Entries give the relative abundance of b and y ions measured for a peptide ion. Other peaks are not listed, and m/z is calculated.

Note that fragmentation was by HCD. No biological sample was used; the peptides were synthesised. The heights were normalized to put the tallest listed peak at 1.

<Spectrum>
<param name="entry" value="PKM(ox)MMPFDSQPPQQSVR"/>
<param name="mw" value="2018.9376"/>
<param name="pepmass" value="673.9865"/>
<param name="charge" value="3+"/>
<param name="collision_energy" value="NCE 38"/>
<mz>1141.56 1081.45 1026.53 994.42 939.50 879.39 811.44 732.32 714.39 635.27 617.34 571.28 541.23 504.23 497.71 489.28 406.22 373.19 366.67 361.22 357.70 274.19 226.15 175.12</mz>
<rel>0.02 0.01 0.04 0.01 0.01 0.02 1.00 0.02 0.59 0.13 0.13 0.13 0.01 0.04 0.04 0.10 0.47 0.02 0.01 0.06 0.21 0.01 0.08 0.12</rel>
<ion>"y10" "b9" "y9" "b8" "y8" "b7" "y7" "b6" "y6" "b5" "y5" "y10^2" "b9^2" "b4" "b8^2" "y4" "y7^2" "b3" "b6^2" "y3" "y6^2" "y2" "b2" "y1"</ion>
</Spectrum>

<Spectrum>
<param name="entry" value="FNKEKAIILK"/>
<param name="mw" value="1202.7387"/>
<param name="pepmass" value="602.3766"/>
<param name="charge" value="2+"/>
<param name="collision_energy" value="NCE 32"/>
<mz>1057.64 944.56 942.63 831.47 814.54 718.39 685.50 647.35 557.40 528.84 519.26 486.36 472.78 471.82 416.24 390.21 373.28 262.12 260.20 147.11</mz>
<rel>0.24 0.46 0.45 0.38 0.51 0.13 0.33 0.10 0.17 0.65 0.21 0.08 0.18 0.56 0.07 0.10 0.28 0.40 0.80 1.00</rel>
<ion>"b9" "b8" "y8" "b7" "y7" "b6" "y6" "b5" "y5" "y9^2" "b4" "y4" "b8^2" "y8^2" "b7^2" "b3" "y3" "b2" "y2" "y1"</ion>
</Spectrum>

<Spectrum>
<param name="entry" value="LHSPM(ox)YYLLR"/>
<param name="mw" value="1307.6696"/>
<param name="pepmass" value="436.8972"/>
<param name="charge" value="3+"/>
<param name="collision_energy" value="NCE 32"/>
<mz>745.33 727.41 582.27 564.35 486.25 435.24 401.29 338.18 291.64 288.20 282.68 251.15 218.12 175.12</mz>
<rel>0.12 0.38 0.37 0.59 0.03 0.10 1.00 0.25 0.10 0.37 0.01 0.22 0.01 0.49</rel>
<ion>"b6" "y5" "b5" "y4" "y7^2" "b4" "y3" "b3" "b5^2" "y2" "y4^2" "b2" "b4^2" "y1"</ion>
</Spectrum>

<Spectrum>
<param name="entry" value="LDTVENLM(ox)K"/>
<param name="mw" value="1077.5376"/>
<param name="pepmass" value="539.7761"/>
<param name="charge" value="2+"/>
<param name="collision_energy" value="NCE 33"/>
<mz>965.46 850.43 749.39 672.32 650.32 558.28 521.28 425.72 407.23 330.17 294.15 229.12 147.11</mz>
<rel>0.41 0.66 0.38 0.04 1.00 0.05 0.34 0.06 0.13 0.32 0.31 0.94 0.35</rel>
<ion>"y8" "y7" "y6" "b6" "y5" "b5" "y4" "y7^2" "y3" "b3" "y2" "b2" "y1"</ion>
</Spectrum>

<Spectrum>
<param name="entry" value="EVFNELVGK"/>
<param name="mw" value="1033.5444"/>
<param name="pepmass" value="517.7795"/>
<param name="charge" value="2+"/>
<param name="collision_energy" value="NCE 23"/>
<mz>905.51 831.42 806.44 732.36 659.37 619.27 545.33 490.23 453.26 416.29 403.72 376.19 330.19 303.20 229.12 204.13 147.11</mz>
<rel>0.02 0.02 1.00 0.02 0.60 0.02 0.29 0.01 0.04 0.28 0.84 0.02 0.05 0.36 0.36 0.97 0.07</rel>
<ion>"y8" "b7" "y7" "b6" "y6" "b5" "y5" "b4" "y8^2" "y4" "y7^2" "b3" "y6^2" "y3" "b2" "y2" "y1"</ion>
</Spectrum>

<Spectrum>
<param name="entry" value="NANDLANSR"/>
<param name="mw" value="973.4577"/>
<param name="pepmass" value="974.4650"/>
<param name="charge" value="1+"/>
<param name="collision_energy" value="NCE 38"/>
<mz>860.42 675.34 599.28 560.32 528.24 447.23 415.16 376.19 300.13 262.15 186.09 175.12</mz>
<rel>0.04 0.05 0.04 1.00 0.08 0.11 0.42 0.10 0.08 0.11 0.30 0.42</rel>
<ion>"y8" "y6" "b6" "y5" "b5" "y4" "b4" "y3" "b3" "y2" "b2" "y1"</ion>
</Spectrum>

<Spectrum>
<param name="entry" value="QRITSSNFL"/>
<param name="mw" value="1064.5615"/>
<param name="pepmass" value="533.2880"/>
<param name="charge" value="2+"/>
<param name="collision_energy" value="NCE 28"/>
<mz>934.47 787.41 673.36 668.33 586.33 499.30 480.25 467.74 398.25 394.21 393.21 337.19 293.67 285.17 279.17 132.10</mz>
<rel>0.21 1.00 0.11 0.01 0.06 0.08 0.01 0.13 0.03 0.08 0.01 0.01 0.01 0.03 0.18 0.09</rel>
<ion>"b8" "b7" "b6" "y6" "b5" "b4" "y4" "b8^2" "b3" "b7^2" "y3" "b6^2" "b5^2" "b2" "y2" "y1"</ion>
</Spectrum>

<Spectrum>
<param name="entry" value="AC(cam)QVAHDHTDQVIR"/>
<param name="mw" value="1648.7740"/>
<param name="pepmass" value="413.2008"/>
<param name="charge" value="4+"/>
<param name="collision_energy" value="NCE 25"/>
<mz>983.49 868.46 731.40 709.86 645.83 632.26 630.36 596.30 568.23 560.78 526.92 515.33 510.72 492.25 473.58 460.20 459.20 434.74 430.89 421.84 397.87 387.27 379.16 374.19 366.21 360.13 334.15 315.68 288.20 232.08 194.14 175.12</mz>
<rel>0.03 0.06 0.11 0.02 0.32 0.12 0.18 0.33 0.13 0.26 1.00 0.34 0.02 0.09 0.12 0.07 0.07 0.06 0.06 0.05 0.05 0.25 0.18 0.05 0.04 0.05 0.01 0.01 0.31 0.18 0.02 0.12</rel>
<ion>"y8" "y7" "y6" "y12^2" "y11^2" "b11^2" "y5" "y10^2" "b10^2" "y9^2" "y13^3" "y4" "b9^2" "y8^2" "y12^3" "b8^2" "b4" "y7^2" "y11^3" "b11^3" "y10^3" "y3" "b10^3" "y9^3" "y6^2" "b3" "b6^2" "y5^2" "y2" "b2" "y3^2" "y1"</ion>
</Spectrum>

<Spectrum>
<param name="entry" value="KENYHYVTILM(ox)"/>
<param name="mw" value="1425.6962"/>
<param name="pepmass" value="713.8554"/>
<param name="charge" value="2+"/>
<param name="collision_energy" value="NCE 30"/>
<mz>1261.66 1148.57 1035.49 934.44 892.46 835.37 755.40 672.31 631.33 592.34 574.79 535.25 518.25 493.27 467.72 418.19 392.22 336.66 279.14 258.14 166.05</mz>
<rel>0.10 0.17 0.11 0.12 0.02 0.09 0.01 0.13 0.06 0.01 0.14 0.02 0.24 0.05 0.08 0.05 0.04 0.01 0.63 0.02 1.00</rel>
<ion>"b10" "b9" "b8" "b7" "y7" "b6" "y6" "b5" "b10^2" "y5" "b9^2" "b4" "b8^2" "y4" "b7^2" "b6^2" "y3" "b5^2" "y2" "b2" "y1"</ion>
</Spectrum>